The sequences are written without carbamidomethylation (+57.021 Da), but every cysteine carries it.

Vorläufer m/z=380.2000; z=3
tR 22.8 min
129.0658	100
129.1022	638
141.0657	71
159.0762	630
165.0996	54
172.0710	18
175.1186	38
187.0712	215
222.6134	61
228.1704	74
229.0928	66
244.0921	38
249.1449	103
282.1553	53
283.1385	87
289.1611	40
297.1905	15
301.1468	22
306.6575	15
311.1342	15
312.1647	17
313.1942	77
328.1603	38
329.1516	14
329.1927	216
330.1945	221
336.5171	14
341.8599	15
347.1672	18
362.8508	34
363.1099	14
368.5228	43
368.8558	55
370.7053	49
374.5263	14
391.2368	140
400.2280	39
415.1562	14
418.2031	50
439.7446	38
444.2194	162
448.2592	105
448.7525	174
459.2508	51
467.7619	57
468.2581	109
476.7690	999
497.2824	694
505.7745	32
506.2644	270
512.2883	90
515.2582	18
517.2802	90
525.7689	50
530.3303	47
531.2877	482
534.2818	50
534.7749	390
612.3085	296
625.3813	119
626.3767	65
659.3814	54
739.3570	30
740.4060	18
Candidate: DAGNGVKPAPGR [0.90]
Mods: none; Precursor mass error: -9.6 ppm; Matched intensity: 51%; Backbone bonds with an ion: 10 of 11; Protein: C-Jun-amino-terminal kinase-interacting protein 3 (MAPK8IP3, Q9UPT6); Location: 724-735; Organism: Homo sapiens; Observed mass: 1137.578 Da; Order taken from the database: P10-G11
Assignments: 129.07 AG internal, 159.08 a2, 165.10 y3 2+, 172.07 GN internal, 175.12 y1, 187.07 b2, 228.17 VK internal, 229.09 GNG internal, 244.09 b3, 249.14 y5 2+, 297.19 KPA internal, 312.16 y3-NH3, 313.19 y6 2+, 328.16 GNGV internal, 329.19 y3, 341.86 y11 3+, 374.53 precursor-NH3 3+, 391.24 y8 2+, 400.23 y4, 415.16 b5, 439.74 y9-NH3 2+, 448.26 y9 2+, 468.26 y10-NH3 2+, 476.77 y10 2+, 497.28 y5, 512.29 y11 2+, 625.38 y6

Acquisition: Sample organism: Homo sapiens. Fragmentation type: HCD.